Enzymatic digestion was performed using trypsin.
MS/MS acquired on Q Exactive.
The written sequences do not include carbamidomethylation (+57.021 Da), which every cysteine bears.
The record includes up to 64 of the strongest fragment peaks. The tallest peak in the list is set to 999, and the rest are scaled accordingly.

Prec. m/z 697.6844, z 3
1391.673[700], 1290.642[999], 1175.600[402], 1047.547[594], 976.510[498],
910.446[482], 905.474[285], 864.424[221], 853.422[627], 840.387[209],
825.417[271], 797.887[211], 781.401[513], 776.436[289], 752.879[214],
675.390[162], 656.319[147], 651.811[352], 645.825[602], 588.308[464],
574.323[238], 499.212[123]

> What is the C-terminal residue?
It is arginine (R).

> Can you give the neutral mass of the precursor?
Applying (m/z − 1.00728) × 3 yields 2090.031 Da.

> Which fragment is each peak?
ion	m/z
y5	574.323
y6 +T	675.390
y7 +T	776.436
y8 +E	905.474
y9 +A	976.510
y10 +A	1047.547
y12 +GA	1175.600
y12++	588.308
y13 +N[+0.9840]	1290.642
y13++	645.825
y14 +T	1391.673
y15++ +I	752.879
y16++ +G	781.401
y18++ +GS	853.422
y19++ +N	910.446

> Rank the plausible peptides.
ASINGSGITN[+0.9840]GAAAETTSKPSR (very strong)

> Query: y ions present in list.
y5, y6, y7, y8, y9, y10, y12, y13, y14, y15, y16, y18 and y19.

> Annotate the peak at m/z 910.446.
Peak at m/z 910.446, assigned y19++: the last 19 residues (NGSGITNGAAAETTSKPSR), charge 2+.

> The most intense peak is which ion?
m/z 1290.642 = y13; the last 13 residues (NGAAAETTSKPSR), charge 1+.

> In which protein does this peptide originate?
Fructokinase-like 1, chloroplastic (FLN1, Q9M394), residues 39 to 60; the same sequence is also encoded elsewhere (other genes: 2).